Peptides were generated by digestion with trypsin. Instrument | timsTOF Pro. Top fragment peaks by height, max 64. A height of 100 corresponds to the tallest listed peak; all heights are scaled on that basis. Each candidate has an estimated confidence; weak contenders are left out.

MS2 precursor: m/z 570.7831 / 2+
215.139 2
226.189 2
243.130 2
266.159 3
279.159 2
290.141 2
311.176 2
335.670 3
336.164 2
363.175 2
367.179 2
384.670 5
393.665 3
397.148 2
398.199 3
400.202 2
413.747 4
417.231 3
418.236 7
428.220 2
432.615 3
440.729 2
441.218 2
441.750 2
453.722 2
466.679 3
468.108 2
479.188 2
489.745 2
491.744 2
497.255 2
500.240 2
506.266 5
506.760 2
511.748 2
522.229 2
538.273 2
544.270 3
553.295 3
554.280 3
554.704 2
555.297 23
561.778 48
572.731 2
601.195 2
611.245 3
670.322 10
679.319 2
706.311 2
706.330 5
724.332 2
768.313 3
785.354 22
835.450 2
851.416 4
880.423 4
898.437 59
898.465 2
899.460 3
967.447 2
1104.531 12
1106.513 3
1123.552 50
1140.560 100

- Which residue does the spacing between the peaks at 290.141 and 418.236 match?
  Delta = 128.095; match: lysine (K) (residue mass 128.095).

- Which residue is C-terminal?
  R = arginine.

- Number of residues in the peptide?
  The peptide is 9 residues long.

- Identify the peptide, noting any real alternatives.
  EILDDHKDR (prob. 0.99)

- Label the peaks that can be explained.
  * 1140.56 = precursor
* 898.44 = y(7)
* 561.78 = precursor-H2O++
* 555.30 = y(4)
* 785.35 = y(6)
* 670.32 = y(5)
* 418.24 = y(3)
* 384.67 = y(6)-NH3++
* 506.27 = y(8)++
* 880.42 = y(7)-H2O
* 851.42 = b(7)
* 768.31 = y(6)-NH3
* 335.67 = y(5)++
* 266.16 = int HK
* 441.22 = y(7)-NH3++
* 497.26 = y(8)-H2O++
* 243.13 = b(2)
* 290.14 = y(2)
* 538.27 = y(4)-NH3
* 215.14 = a(2)

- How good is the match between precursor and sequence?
  Error -4.8 ppm vs. calculated m/z 570.7858.

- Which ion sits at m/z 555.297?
  m/z 555.297 corresponds to y(4), i.e. the last 4 residues (HKDR), charge 1+.

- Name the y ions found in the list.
  y2, y3, y4, y5, y6, y7 and y8.

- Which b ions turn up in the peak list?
  b2 and b7.